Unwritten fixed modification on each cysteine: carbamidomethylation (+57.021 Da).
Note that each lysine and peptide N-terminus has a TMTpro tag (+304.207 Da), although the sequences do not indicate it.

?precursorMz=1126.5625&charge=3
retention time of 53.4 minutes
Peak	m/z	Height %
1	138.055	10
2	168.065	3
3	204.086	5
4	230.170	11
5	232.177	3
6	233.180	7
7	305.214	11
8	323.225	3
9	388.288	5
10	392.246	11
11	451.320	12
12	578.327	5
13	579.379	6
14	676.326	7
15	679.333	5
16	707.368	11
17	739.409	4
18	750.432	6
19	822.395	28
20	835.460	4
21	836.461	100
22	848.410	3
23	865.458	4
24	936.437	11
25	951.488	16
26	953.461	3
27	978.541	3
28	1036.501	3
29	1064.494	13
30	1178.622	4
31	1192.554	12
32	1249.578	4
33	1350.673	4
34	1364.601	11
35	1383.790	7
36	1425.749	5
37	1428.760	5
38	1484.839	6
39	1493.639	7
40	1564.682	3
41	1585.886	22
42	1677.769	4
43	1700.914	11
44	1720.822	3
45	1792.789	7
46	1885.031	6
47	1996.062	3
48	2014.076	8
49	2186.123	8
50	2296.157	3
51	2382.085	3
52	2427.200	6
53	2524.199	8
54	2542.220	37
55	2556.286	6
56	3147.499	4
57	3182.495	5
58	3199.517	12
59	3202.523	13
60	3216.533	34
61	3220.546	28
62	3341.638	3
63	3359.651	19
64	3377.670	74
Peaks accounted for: 451.320 y1; 579.379 y2; 739.409 y3; 836.461 y4; 951.488 y5; 1383.790 y6; 1484.839 y7; 1585.886 y8; 1700.914 y9; 1885.031 y11; 2014.076 y12; 2186.123 y14; 2556.286 y17; 392.246 b1; 578.327 b2; 707.368 b3; 822.395 b4; 936.437 b5; 1064.494 b6; 1192.554 b7; 1249.578 b8; 1364.601 b9; 1493.639 b10; 1564.682 b11; 1677.769 b12; 1792.789 b13; 2427.200 b16; 2542.220 b17; 1996.062 y12-H2O; 2296.157 y15-H2O; 2524.199 b17-H2O; 1036.501 a6; 3377.670 precursor; 750.432 internal-DTTK; 305.214 whole tag
Proposed peptide: SWEDNQQGDEALDTTKDPCQK
Confidence: 0.99
PTMs: only the fixed ones
Molecular formula: C124[13C]21H228N32[15N]6O51S
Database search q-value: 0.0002
Residues the ladder does not order: none

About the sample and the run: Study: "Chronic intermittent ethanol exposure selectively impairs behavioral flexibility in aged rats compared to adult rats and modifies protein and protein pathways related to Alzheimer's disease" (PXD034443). The sample material stems from Rattus norvegicus. Sample conditions: material: hippocampus; time: aged (70 weeks old at start); tmt mix: ethanol gavage and water gavage rats; fraction: 16. Enzymatic digestion was performed using trypsin. Data were collected on Q Exactive HF.